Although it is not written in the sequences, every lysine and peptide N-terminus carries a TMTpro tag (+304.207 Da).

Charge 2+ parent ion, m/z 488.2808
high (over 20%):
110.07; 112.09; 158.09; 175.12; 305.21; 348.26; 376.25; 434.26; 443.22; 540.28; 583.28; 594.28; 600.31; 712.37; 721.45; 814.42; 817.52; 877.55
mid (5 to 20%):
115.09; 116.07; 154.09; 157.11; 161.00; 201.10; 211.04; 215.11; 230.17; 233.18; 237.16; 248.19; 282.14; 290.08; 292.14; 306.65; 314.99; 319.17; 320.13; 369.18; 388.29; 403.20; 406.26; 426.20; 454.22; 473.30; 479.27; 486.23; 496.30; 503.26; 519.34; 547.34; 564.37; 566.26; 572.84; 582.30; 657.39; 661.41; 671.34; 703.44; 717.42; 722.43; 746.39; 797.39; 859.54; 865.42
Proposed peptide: APPSSGR
P(correct): 0.80
Measured neutral mass: 974.547 Da
What each peak is: 112.09 imm R-NH3, 157.11 y1-H2O+, 158.09 y1-NH3+, 175.12 y1+, 215.11 y2-NH3+, 282.14 PPS internal, 305.21 cleaved tag, 319.17 y3+, 348.26 a1+, 369.18 PPSS internal, 376.25 b1+, 426.20 PPSSG internal, 473.30 b2+, 479.27 p-H2O++, 486.23 y5-NH3+, 503.26 y5+, 582.30 y6-H2O+, 583.28 y6-NH3+, 600.31 y6+, 657.39 b4+

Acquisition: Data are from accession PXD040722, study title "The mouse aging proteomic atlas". The sample was sourced from Mus musculus. Sample conditions: strain: C57BL/6J; genotype: wild type; mixed in run: ages 6, 15, 24 and 30 months. Digestion enzyme: trypsin. Mass spectrometer: Orbitrap Fusion Lumos.